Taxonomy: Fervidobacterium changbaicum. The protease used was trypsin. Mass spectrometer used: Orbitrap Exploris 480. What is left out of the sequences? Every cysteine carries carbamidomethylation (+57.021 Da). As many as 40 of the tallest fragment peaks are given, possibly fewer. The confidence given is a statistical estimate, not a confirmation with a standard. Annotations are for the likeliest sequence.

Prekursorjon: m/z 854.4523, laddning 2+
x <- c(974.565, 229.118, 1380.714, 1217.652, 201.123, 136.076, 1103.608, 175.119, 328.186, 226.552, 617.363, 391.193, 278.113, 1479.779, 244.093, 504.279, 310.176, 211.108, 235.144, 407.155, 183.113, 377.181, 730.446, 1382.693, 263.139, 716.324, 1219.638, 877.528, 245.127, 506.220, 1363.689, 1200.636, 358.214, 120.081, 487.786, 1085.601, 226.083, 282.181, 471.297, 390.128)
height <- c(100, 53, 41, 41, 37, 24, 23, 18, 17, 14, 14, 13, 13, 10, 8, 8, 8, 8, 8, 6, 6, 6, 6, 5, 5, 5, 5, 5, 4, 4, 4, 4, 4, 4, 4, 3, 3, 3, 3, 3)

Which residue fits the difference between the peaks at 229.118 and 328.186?
Observed 99.068, residue mass 99.068, matched to valine (V).

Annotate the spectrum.
175.119 y1 +R
391.193 y3 +TD
504.279 y4 +I
617.363 y5 +L
730.446 y6 +I
974.565 y8 +PF
487.786 y8++
1103.608 y9 +E
1217.652 y10 +N
1380.714 y11 +Y
1479.779 y12 +V
229.118 b2 +EV
328.186 b3 +V
1085.601 y9-H2O
1363.689 y11-NH3
211.108 b2-H2O
310.176 b3-H2O
716.324 b6-H2O
201.123 a2
226.083 internal-NE-H2O
235.144 internal-VY-CO
244.093 internal-NE
245.127 internal-PF
263.139 internal-VY
278.113 internal-YN
358.214 internal-PFI
377.181 internal-VYN
407.155 internal-YNE
471.297 internal-PFIL
506.220 internal-VYNE
120.081 F immonium
136.076 Y immonium

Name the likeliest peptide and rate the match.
{"EVVYNEPFILITDR": "99%"}